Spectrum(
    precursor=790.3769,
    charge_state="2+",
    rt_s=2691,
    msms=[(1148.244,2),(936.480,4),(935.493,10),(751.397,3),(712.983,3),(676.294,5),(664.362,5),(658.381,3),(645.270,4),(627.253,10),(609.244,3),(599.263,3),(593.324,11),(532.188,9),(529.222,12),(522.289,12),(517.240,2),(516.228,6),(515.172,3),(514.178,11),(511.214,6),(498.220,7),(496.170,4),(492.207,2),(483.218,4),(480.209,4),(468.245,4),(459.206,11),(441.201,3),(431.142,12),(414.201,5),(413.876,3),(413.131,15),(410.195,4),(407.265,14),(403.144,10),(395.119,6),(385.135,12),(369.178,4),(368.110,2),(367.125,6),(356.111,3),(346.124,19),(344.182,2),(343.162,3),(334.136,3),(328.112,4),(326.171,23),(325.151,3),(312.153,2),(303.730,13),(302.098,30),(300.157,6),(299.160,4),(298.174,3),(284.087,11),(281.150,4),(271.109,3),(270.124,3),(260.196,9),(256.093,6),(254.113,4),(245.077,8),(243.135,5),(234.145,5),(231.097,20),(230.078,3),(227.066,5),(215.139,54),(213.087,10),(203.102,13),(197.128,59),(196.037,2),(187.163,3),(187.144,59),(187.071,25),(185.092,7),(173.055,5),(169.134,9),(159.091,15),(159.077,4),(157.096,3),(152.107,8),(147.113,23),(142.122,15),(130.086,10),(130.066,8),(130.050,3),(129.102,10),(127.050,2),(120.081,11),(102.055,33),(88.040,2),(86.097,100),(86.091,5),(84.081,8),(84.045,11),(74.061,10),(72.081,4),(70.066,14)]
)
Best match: LTEDGEPSSAADFIK [99%]
Mods: none
Chemical formula: C68H106N16O27
Calculated mass: 1578.7413 Da
Precursor error: -1.3 ppm
Backbone bonds with an ion: 12 of 14
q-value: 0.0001
Measured neutral mass: 1578.739 Da
Order taken from the database: L1-T2, P7-S8
Identified fragments: 70.066 = imm(P), 74.061 = imm(T), 84.045 = imm(E-H2O), 84.081 = imm(K-NH3), 86.097 = imm(L/I), 88.040 = imm(D), 102.055 = imm(E), 120.081 = imm(F), 129.102 = y1-H2O, 130.086 = y1-NH3, 147.113 = y1, 157.096 = int(PS-CO), 159.077 = int(SA), 173.055 = int(DG), 185.092 = int(PS), 187.071 = int(GE), 187.144 = a2, 197.128 = b2-H2O, 203.102 = int(TE-CO), 213.087 = int(TE-H2O), 215.139 = b2, 227.066 = int(ED-H2O), 231.097 = int(TE), 245.077 = int(ED), 260.196 = y2, 284.087 = int(EDG-H2O), 302.098 = int(EDG), 326.171 = b3-H2O, 328.112 = int(TED-H2O), 334.136 = int(ADF), 343.162 = int(PSSA), 344.182 = b3, 346.124 = int(TED), 403.144 = int(TEDG), 407.265 = y3, 431.142 = int(EDGE), 441.201 = b4-H2O, 459.206 = b4, 468.245 = y9^2, 498.220 = b5-H2O, 516.228 = b5, 522.289 = y4, 529.222 = int(PSSAAD), 593.324 = y5, 627.253 = b6-H2O, 645.270 = b6, 664.362 = y6, 751.397 = y7, 935.493 = y9

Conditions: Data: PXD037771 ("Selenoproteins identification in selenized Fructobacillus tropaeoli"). The sample derives from Fructobacillus tropaeoli. Recorded for this sample: strain: CRL 2034; material: cell-free extract; medium: MRSf; time: 24 h growth; extract: size-exclusion chromatography selenium peak fraction, trypsin digest. Enzyme used for proteolysis: trypsin. Fragmentation: HCD; instrument: Q Exactive HF.